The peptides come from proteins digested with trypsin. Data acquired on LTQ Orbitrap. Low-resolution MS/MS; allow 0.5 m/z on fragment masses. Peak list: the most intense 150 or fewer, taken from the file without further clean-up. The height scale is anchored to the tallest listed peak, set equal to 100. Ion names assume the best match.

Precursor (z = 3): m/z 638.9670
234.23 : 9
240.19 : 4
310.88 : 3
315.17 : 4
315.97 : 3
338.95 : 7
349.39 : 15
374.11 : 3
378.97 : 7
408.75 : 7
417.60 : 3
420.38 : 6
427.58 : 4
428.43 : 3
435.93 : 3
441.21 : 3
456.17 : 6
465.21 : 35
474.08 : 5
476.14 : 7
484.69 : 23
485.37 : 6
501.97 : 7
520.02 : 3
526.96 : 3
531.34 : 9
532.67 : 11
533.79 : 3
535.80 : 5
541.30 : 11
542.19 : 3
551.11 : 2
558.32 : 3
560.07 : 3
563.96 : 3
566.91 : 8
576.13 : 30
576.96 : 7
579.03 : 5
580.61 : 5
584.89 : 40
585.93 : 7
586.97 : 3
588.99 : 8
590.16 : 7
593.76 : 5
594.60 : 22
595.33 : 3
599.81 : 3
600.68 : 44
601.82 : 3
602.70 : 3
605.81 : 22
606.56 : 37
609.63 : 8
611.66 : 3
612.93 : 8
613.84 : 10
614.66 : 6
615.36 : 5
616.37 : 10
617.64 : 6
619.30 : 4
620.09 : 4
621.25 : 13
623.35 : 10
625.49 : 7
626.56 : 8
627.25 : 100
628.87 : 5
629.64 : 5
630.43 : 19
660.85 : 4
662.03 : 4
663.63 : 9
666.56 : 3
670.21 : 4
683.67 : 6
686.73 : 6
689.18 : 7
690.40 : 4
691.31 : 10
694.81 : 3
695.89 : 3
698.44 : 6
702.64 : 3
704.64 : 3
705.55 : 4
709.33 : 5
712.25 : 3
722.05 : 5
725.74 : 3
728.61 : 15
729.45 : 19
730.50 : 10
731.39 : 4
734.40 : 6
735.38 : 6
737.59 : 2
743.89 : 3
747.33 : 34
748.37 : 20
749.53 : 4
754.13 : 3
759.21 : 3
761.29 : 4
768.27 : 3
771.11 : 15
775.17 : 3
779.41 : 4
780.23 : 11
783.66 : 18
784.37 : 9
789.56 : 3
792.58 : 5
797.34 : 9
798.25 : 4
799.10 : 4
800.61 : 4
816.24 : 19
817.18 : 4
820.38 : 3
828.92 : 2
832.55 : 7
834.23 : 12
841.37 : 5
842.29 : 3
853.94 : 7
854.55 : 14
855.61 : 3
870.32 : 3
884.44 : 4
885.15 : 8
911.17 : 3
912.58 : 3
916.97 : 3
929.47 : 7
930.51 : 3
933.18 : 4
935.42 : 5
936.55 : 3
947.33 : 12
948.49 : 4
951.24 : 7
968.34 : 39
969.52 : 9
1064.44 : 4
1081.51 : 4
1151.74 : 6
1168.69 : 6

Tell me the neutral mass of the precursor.
1913.879 Da, the result of (m/z minus 1.00728) times 3.

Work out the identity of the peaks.
234.23 y2 +SK, 630.43 y6, 797.34 y7 +S(ph), 968.34 y9 +NG, 484.69 y9 2+, 1081.51 y10 +I, 541.30 y10 2+, 584.89 y11 2+ +S, 747.33 b6, 834.23 b7 +S, 947.33 b8 +I, 531.34 b9 2+ +N, 616.37 b5-H2O, 729.45 b6-H2O, 816.24 b7-H2O, 465.21 b8-H2O 2+, 594.60 b11-H3PO4 2+, 606.56 precursor-H3PO4 3+, 730.50 b6-H2O 13C, 798.25 y7 13C, 817.18 b7-H2O 13C, 948.49 b8 13C, 969.52 y9 13C

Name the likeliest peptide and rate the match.
EQVYNISINGS(ph)PLADSK (secure, 99%)

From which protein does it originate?
Borealin (Cdca8, Q8BHX3), residues 218 to 234.